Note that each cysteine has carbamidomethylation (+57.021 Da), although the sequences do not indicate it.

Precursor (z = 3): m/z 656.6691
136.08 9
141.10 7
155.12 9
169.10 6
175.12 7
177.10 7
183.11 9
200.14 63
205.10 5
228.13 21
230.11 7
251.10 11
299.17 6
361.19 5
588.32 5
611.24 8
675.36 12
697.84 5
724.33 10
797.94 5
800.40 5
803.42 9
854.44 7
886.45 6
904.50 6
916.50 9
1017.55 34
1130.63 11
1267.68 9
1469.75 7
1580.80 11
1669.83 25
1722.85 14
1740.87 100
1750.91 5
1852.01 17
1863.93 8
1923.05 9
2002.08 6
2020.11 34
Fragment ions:
ion	m/z
y1 +R	175.12
y4 +INW	588.32
y5 +S	675.36
y6 +Q	803.42
y7 +L	916.50
y8 +T	1017.55
y9 +I	1130.63
y10 +H	1267.68
y12 +SD	1469.75
y14 +AE	1669.83
y15 +A	1740.87
b2 +NI	228.13
b3 +A	299.17
y15-18	1722.85
a2	200.14
Assignment: NIAAESDHITLQSINWR [99%]
Theoretical neutral mass: 1966.9861 Da
Explained intensity: 60%
Backbone bonds with an ion: 11 of 16
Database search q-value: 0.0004
Source protein: Ribose-phosphate pyrophosphokinase 4 (PRS4, Q680A5)
Residues: 42-58
Taxon: Arabidopsis thaliana
Measured neutral mass: 1966.985 Da
Residues the ladder does not order: N1-I2, A4-E5, S6-D7, I14-W16

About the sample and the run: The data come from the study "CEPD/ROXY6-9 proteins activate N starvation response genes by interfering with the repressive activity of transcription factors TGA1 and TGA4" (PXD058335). Organism: Arabidopsis thaliana. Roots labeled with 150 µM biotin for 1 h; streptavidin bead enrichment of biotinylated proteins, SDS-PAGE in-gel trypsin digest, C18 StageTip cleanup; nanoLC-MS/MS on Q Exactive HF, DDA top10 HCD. The digesting enzyme was trypsin. Instrument of acquisition: Q Exactive HF. Note that fragments of known charge are reported as if singly charged.